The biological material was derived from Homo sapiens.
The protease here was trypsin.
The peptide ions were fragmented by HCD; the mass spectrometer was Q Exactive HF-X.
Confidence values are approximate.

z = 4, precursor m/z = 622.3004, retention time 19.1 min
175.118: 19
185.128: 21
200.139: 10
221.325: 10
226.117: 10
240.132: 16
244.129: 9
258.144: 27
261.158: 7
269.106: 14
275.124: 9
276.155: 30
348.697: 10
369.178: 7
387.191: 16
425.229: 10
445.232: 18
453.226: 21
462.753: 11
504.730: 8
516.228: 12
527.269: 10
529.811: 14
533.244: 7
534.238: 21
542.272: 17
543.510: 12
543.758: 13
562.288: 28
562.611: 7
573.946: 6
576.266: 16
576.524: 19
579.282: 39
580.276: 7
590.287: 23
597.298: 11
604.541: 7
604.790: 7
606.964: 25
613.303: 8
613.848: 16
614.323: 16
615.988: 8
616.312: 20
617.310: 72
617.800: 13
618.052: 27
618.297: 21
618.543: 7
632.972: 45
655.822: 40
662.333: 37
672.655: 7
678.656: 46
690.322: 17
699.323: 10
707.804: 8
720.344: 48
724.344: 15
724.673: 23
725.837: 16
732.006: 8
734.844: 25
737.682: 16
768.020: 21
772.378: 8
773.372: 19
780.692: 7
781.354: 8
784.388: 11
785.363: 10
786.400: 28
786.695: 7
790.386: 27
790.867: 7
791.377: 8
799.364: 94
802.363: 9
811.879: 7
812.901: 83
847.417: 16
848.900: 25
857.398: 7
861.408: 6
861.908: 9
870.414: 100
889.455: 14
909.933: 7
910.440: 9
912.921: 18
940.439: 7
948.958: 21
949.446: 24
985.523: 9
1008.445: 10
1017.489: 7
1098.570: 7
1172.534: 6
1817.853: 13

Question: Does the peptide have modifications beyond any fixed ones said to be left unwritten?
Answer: Negative.

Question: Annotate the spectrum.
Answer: 276.155 (y2 +EK); 534.238 (y4 +EE); 662.333 (y5 +K); 790.386 (y6 +Q); 889.455 (y7 +V); 445.232 (y7^2); 948.958 (y17^2); 632.972 (y17^3); 1017.489 (y18^2 +H); 678.656 (y18^3); 724.344 (y19^3 +H); 543.510 (y19^4); 768.020 (y20^3 +M); 576.266 (y20^4); 604.541 (y21^4 +L); 185.128 (b2 +AL); 453.226 (b4 +MH); 590.287 (b5 +H); 802.363 (b7 +PD); 699.323 (b13^2); 734.844 (b14^2 +A); 799.364 (b15^2 +E); 533.244 (b15^3); 848.900 (b16^2 +V); 912.921 (b17^2 +Q); 737.682 (b20^3 +KEE); 780.692 (b21^3 +E); 258.144 (y2-18); 387.191 (y3-18); 516.228 (y4-18); 772.378 (y6-18); 773.372 (y6-17); 580.276 (y10-17^2); 940.439 (b8-18); 690.322 (b13-18^2); 725.837 (b14-18^2); 425.229 (a4); 562.288 (a5); 617.800 (precursor-18^4); 618.052 (precursor-17^4); 269.106 (int. MH); 275.124 (int. HH); 543.758 (y19^4 M+1); 604.790 (y21^4 M+1); 724.673 (y19^3 M+1)

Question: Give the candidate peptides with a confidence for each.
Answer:
#1 ALMHHPDRHSGASAEVQKEEEK: 99%